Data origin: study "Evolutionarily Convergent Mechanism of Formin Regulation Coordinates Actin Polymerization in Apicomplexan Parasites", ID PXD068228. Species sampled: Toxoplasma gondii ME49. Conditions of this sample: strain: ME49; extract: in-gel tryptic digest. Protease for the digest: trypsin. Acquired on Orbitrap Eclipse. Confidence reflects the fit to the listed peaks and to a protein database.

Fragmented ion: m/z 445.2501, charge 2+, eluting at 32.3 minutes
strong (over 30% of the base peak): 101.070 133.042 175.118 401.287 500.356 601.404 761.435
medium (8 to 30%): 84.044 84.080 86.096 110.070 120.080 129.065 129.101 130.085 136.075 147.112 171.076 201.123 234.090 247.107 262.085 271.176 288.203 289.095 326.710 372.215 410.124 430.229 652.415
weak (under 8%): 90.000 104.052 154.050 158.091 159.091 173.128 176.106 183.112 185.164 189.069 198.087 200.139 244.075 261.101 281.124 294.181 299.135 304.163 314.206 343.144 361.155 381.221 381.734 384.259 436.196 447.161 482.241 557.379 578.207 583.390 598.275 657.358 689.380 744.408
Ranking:
1) GAC[+57.0215]TVLLR (very high, 99%)
Theoretical neutral mass: 888.4851 Da
Intensity explained: 66%
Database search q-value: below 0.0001
From protein: T-complex protein 1 subunit gamma (TGME49_205440, S8GDS3)
Measured neutral mass: 888.486 Da
Peak assignments:
- imm. L/I, 86.096
- a2, 101.070
- b2, 129.065
- imm. C(cam), 133.042
- y1-17, 158.091
- int TV-28, 173.128
- y1, 175.118
- int TV-18, 183.112
- int TV, 201.123
- int C[+57.0215]T-28, 234.090
- int C[+57.0215]T-18, 244.075
- a3, 261.101
- int C[+57.0215]T, 262.085
- y2-17, 271.176
- y2, 288.203
- b3, 289.095
- int TVL, 314.206
- int C[+57.0215]TV-18, 343.144
- int C[+57.0215]TV, 361.155
- y6-18^2+, 372.215
- y6^2+, 381.221
- y3-17, 384.259
- y3, 401.287
- y4, 500.356
- y5-18, 583.390
- y5, 601.404
- y6-17, 744.408
- y6, 761.435